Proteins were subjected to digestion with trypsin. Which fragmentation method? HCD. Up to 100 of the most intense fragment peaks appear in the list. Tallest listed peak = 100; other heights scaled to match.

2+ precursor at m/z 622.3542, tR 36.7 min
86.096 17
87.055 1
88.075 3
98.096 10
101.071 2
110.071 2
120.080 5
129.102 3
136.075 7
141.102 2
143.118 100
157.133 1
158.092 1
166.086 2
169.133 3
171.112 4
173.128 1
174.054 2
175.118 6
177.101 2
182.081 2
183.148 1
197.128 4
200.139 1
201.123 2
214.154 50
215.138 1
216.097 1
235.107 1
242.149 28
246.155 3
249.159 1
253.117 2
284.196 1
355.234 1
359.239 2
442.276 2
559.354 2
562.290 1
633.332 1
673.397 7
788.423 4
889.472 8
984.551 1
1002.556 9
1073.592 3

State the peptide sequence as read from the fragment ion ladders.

For the precursor at m/z 622.3542 in charge state 2+, the neutral mass is 1242.694 Da.

y ladder (C-terminus first), start = water + proton (19.018):
y1 175.118: +156.100 = R
y2 246.155: +71.037 = A
y3 359.239: +113.084 = L/I
y5 559.354: +200.115 = maybe L/I + S, or T + V; order not shown
y6 673.397: +114.043 = N
y7 788.423: +115.026 = D
y8 889.472: +101.049 = T
y9 1002.556: +113.084 = L/I
y10 1073.592: +71.036 = A
From the last y ion up to MH+: 170.11 = L/I with the terminal +57.02

b series | from N-terminus | start H+ (1.007):
b1 171.112: +170.105 = L/I with the terminal +57.02
b2 242.149: +71.037 = A
b3 355.234: +113.085 = L/I

These steps get as far as [Carbamidomethyl]-LALTDN[200.115 Da]LAR, leaving the gaps open. Mass does not tell L from I, so L stands for either.

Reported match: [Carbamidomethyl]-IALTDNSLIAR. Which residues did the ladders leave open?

- SL: calculated 200.116, observed 200.115
The peptide's calculated mass is 1242.693 Da.

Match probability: 85%
Peak assignments: y1+ +R (175.118), y2+ +A (246.155), y3+ +I (359.239), y5+ +SL (559.354), y6+ +N (673.397), y7+ +D (788.423), y8+ +T (889.472), y9+ +L (1002.556), y10+ +A (1073.592), b1+ +[Carbamidomethyl]-I (171.112), b2+ +A (242.149), b3+ +L (355.234), y1-NH3+ (158.092), y9-H2O+ (984.551), a1+ (143.118), a2+ (214.154), int. SL-CO (173.128), int. LT-H2O (197.128), int. SL (201.123), int. LT (215.138), imm. L/I (86.096), imm. N (87.055)